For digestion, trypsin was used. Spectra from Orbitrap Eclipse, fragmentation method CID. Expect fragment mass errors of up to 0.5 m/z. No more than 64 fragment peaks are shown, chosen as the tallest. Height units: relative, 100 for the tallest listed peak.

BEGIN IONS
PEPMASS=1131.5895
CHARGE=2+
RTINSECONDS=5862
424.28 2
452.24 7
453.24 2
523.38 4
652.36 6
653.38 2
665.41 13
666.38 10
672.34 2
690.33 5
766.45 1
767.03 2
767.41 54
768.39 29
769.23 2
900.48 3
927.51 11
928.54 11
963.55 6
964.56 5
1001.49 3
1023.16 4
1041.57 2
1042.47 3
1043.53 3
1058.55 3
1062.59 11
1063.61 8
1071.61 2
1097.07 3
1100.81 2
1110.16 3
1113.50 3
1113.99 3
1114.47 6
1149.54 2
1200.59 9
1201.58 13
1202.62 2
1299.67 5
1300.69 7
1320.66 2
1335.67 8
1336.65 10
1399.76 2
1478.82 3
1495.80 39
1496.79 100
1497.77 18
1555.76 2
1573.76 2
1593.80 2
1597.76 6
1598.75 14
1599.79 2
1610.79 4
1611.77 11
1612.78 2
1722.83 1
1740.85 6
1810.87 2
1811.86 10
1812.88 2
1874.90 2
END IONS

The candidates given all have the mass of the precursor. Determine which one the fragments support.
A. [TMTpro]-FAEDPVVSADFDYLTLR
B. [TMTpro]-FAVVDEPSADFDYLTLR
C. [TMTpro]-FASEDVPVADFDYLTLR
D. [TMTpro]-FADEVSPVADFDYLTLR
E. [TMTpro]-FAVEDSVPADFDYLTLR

Option A, [TMTpro]-FAEDPVVSADFDYLTLR.

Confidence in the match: 99%
What each peak is: {"b4": 767.41, "y13": 1495.80, "b4 iso1": 768.39, "y5": 665.41, "y7": 927.51, "b7": 1062.59, "y10": 1200.59, "b10": 1335.67, "b7 iso1": 1063.61, "b1": 452.24, "b12": 1597.76, "b3": 652.36, "b6": 963.55, "y11": 1299.67, "b2": 523.38, "y14": 1610.79, "y8": 1042.47, "y13-17": 1478.82, "y9": 1113.50, "a1": 424.28, "b3 iso1": 653.38, "y16": 1810.87, "b8": 1149.54, "b1 iso1": 453.24, "y14-17": 1593.80, "y15-17": 1722.83}